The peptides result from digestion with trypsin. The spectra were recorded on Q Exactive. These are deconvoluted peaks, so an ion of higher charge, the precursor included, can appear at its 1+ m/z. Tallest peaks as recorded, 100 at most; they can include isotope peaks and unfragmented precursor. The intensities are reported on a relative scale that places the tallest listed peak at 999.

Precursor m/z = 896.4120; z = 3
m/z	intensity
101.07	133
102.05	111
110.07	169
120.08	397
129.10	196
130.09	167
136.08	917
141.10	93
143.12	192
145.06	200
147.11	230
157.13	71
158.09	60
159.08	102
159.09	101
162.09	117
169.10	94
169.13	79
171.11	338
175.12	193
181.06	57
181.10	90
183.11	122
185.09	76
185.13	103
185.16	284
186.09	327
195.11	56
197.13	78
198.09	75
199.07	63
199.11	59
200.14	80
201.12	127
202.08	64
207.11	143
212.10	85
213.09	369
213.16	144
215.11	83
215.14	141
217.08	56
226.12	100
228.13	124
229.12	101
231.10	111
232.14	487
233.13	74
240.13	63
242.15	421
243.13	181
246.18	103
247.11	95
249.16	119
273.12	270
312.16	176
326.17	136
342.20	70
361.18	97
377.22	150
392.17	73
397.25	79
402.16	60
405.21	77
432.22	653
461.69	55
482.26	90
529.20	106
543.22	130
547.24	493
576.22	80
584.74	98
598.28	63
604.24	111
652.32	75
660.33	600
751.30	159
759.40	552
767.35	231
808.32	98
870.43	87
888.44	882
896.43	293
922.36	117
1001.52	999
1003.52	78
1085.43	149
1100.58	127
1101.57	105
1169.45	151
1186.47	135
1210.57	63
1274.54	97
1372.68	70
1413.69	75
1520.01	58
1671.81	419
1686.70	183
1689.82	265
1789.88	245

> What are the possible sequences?
M(+15.99)PNSTGFGNYTESGQVIEVIDAEGR
Conf.: confident
Runners-up: none found

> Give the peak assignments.
101.07 immonium Q | 102.05 immonium E | 120.08 immonium F | 136.08 immonium Y | 145.06 internal SG | 158.09 y_1-NH3 | 159.08 internal TG | 175.12 y_1 | 181.10 y_3++ | 185.16 internal VI-CO | 186.09 internal GQ | 199.07 internal ES-H2O | 200.14 internal QV-CO | 201.12 internal EV-CO | 202.08 internal NS | 212.10 internal PN | 213.09 internal TE-H2O | 213.16 internal VI | 215.11 y_2-NH3 | 215.14 internal IE-CO | 217.08 internal ES | 228.13 internal QV | 229.12 internal EV | 231.10 internal TE | 232.14 y_2 | 243.13 internal IE | 273.12 internal SGQ | 342.20 internal VIE | 361.18 y_3 | 402.16 internal ESGQ | 432.22 y_4 | 529.20 b_5-H2O | 547.24 y_5 | 604.24 b_6 | 660.33 y_6 | 751.30 b_7 | 759.40 y_7 | 808.32 b_8 | 870.43 y_8-H2O | 888.44 y_8 | 922.36 b_9 | 1001.52 y_9 | 1085.43 b_10 | 1100.58 y_10 | 1169.45 b_11-NH3 | 1186.47 b_11 | 1372.68 y_13 | 1686.70 b_16

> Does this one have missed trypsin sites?
Missed cleavages: none.

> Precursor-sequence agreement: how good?
The computed m/z is 896.4133; the error is therefore -1.5 ppm.